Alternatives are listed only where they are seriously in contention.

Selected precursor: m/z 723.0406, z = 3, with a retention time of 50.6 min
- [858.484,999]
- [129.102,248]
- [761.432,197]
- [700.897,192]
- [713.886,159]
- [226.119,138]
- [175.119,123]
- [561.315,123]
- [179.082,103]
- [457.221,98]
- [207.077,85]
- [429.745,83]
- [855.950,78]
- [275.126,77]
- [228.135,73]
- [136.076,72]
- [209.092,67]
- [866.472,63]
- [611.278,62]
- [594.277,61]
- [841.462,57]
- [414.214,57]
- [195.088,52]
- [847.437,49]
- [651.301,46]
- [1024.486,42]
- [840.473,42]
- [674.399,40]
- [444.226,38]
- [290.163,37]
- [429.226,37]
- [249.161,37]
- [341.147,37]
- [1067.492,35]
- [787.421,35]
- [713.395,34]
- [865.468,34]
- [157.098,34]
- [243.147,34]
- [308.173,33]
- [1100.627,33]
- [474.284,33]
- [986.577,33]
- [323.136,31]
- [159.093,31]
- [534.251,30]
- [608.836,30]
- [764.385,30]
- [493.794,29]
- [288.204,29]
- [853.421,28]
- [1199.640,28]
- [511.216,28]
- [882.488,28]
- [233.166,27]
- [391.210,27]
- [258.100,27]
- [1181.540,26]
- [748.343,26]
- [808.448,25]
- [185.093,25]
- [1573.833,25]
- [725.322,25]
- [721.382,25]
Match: (carb)-YLHHGLTSDNKPSLSWLR (0.99)
Chemical formula: C97H147N29O28
Error: +1.4 ppm
Share of listed intensity explained: 62%
Ion assignments: 858.484 -> y7; 761.432 -> y6; 175.119 -> y1; 561.315 -> y4; 179.082 -> a1; 457.221 -> b3; 207.077 -> b1; 429.745 -> y7^2+; 855.950 -> y15^2+; 275.126 -> int(HH); 136.076 -> imm Y; 594.277 -> b4; 841.462 -> y7-NH3; 195.088 -> int(HG); 651.301 -> b5; 840.473 -> y7-H2O; 674.399 -> y5; 429.226 -> a3; 1067.492 -> b9; 787.421 -> y14^2+; 157.098 -> int(PS-CO); 243.147 -> int(NK); 308.173 -> int(HGL); 1100.627 -> y9; 474.284 -> y3; 986.577 -> y8; 159.093 -> imm W; 534.251 -> b9^2+; 764.385 -> b6; 493.794 -> y8^2+; 288.204 -> y2; 1181.540 -> b10; 185.093 -> int(PS); 1573.833 -> y14

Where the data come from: This one is from Homo sapiens. The sample: clinical group: histologically normal; time: adult; material: monocytes; extract: basic reversed-phase peptide fractionation; method: basic reversed-phase fractionation, LTQ Orbitrap Elite; fraction: 02. How were the ions fragmented? By HCD.